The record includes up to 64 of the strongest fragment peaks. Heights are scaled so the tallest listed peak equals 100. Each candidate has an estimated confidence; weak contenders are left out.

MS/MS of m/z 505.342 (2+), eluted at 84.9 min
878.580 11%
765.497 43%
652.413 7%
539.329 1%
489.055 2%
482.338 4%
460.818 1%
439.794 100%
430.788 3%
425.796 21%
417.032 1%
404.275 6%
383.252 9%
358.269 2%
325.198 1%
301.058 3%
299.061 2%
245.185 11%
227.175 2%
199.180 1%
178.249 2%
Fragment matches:
227.18: y2-H2O
245.19: y2
325.20: b3
358.27: y3
383.25: b7^2+
430.79: b8-H2O^2+
439.79: b8^2+
460.82: y8-H2O^2+
539.33: b5
652.41: b6
765.50: b7
878.58: b8
Likeliest peptide: APRTLLLLL
Estimated probability: 0.65
Alternatives: RPALTLLLL, probability 0.25
More than one sequence is compatible with the scan.
Measured neutral mass: 1008.669 Da

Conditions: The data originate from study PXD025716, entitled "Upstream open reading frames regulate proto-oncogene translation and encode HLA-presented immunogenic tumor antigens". The analysed material came from Homo sapiens. Recorded for this sample: material: CD34-enriched hematopoietic progenitor cells from mobilized blood; clinical group: benign (no hematological malignancy); extract: HLA class I peptides (W6/32 immunoaffinity); method: nano-LC-MS/MS, Orbitrap Fusion Lumos, CID, positive. Proteolytic digestion was not part of the sample preparation. For these spectra the fragmentation method was CID.